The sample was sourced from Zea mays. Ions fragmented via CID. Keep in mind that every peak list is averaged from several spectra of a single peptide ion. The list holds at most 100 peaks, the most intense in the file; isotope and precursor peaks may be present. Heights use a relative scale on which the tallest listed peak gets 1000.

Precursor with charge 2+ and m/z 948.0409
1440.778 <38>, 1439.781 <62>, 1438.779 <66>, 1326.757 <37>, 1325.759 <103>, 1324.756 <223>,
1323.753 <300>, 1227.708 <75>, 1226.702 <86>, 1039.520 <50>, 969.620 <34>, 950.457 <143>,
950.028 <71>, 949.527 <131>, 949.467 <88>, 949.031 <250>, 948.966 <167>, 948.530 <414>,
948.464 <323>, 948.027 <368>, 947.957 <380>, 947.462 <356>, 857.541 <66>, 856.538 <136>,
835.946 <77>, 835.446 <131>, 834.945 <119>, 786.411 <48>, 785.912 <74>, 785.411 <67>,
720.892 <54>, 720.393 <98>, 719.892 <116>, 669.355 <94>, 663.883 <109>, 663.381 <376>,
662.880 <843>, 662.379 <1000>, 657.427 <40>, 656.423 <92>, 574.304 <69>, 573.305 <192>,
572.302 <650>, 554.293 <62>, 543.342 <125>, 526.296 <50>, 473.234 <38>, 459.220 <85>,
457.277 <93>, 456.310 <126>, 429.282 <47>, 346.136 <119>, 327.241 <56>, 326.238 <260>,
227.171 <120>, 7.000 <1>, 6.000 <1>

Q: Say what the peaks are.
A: 456.31 y4, 543.34 y5, 656.42 y6, 856.54 y8, 969.62 y9, 1226.70 y11, 1323.75 y12, 662.38 y12 2+, 1438.78 y13, 719.89 y13 2+, 785.41 y14 2+, 834.95 y15 2+, 227.17 b2, 326.24 b3, 457.28 b4, 572.30 b5, 669.36 b6, 1039.52 b9, 554.29 b5-H2O, 429.28 a4, 948.03 p 2+, 346.14 int(VMD), 459.22 int(LVMD), 327.24 b3 iso1, 573.31 b5 iso1, 574.30 b5 iso2, 657.43 y6 iso1, 662.88 y12 2+ iso1, 663.38 y12 2+ iso2, 663.88 y12 2+ iso3, 720.39 y13 2+ iso1, 720.89 y13 2+ iso2, 785.91 y14 2+ iso1, 786.41 y14 2+ iso2, 835.45 y15 2+ iso1, 835.95 y15 2+ iso2, 857.54 y8 iso1, 948.53 p 2+ iso1, 949.03 p 2+ iso2, 949.53 p 2+ iso3, 1227.71 y11 iso1, 1324.76 y12 iso1, 1325.76 y12 iso2, 1326.76 y12 iso3, 1439.78 y13 iso1, 1440.78 y13 iso2

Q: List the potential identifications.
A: ILVMDPPC[+57.0215]ISILSPVLK, 99%

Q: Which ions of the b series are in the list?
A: b2, b3, b4, b5, b6 and b9.

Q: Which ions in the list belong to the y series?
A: y4, y5, y6, y8, y9, y11, y12, y13, y14 and y15.

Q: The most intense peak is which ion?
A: What appears at m/z 662.379 is y12 2+, namely the last 12 residues (PPCISILSPVLK), charge 2+.

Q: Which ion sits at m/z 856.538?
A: The identity of the m/z 856.538 peak is y8: the last 8 residues (SILSPVLK), charge 1+.